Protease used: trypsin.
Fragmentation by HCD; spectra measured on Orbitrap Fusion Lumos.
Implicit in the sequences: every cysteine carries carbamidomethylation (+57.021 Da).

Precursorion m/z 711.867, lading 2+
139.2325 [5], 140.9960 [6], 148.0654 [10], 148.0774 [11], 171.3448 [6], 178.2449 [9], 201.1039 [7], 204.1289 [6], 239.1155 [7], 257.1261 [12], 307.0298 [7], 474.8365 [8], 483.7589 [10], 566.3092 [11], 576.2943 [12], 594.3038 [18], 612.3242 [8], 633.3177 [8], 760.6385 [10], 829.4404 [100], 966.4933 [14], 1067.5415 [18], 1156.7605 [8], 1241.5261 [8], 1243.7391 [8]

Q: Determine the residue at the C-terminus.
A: Arginine, symbol R.

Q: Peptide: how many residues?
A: Its length is 13 residues.

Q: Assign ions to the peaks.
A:
* 829.4404 = y7
* 594.3038 = b6
* 1067.5415 = y9
* 966.4933 = y8
* 257.1261 = b3
* 576.2943 = b6-H2O
* 566.3092 = a6
* 483.7589 = y8++
* 633.3177 = y5
* 612.3242 = y11++
* 239.1155 = b3-H2O

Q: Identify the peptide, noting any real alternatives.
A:
  AQGVTHPVLANCR	confident

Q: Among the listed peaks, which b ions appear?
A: b3 and b6.

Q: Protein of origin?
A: Alkyldihydroxyacetonephosphate synthase (ads-1, O45218), residues 483 to 495.

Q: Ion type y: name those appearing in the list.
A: y5, y7, y8, y9 and y11.

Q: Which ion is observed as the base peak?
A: For m/z 829.4404, the assignment is y7: the last 7 residues (PVLANCR), charge 1+.